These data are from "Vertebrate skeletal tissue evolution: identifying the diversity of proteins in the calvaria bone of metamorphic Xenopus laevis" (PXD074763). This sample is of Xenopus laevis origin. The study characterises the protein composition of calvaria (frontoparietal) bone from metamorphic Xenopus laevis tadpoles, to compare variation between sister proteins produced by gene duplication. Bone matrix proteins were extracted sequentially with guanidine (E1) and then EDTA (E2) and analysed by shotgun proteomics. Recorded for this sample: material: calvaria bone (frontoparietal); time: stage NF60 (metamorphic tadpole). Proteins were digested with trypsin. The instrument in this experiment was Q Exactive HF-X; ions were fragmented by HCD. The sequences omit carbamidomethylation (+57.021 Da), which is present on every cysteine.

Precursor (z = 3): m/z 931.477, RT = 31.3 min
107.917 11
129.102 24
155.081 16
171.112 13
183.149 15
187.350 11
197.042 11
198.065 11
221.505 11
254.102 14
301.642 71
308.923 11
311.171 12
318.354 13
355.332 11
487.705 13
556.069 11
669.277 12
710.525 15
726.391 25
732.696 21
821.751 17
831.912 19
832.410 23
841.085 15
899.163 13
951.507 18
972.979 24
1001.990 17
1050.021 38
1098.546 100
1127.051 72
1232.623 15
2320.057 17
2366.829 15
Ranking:
1. GLTGPIGPPGPGGAPGDKGEAGPAGPAGPTGAR picked at isotope +1 (90%)
Elemental formula: C120H191N37O40
Monoisotopic mass: 2790.4049 Da
Bonds covered: 8 of 32
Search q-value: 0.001
Neutral mass: 2791.409 Da (M+1 peak)
Peak labels: 1098.546 -> y26(2+); 1127.051 -> y27(2+); 1050.021 -> y25(2+); 726.391 -> y8; 972.979 -> y23(2+); 832.410 -> y19(2+) 13C; 831.912 -> y19(2+); 951.507 -> y11; 155.081 -> GP internal; 171.112 -> b2; 311.171 -> b4-H2O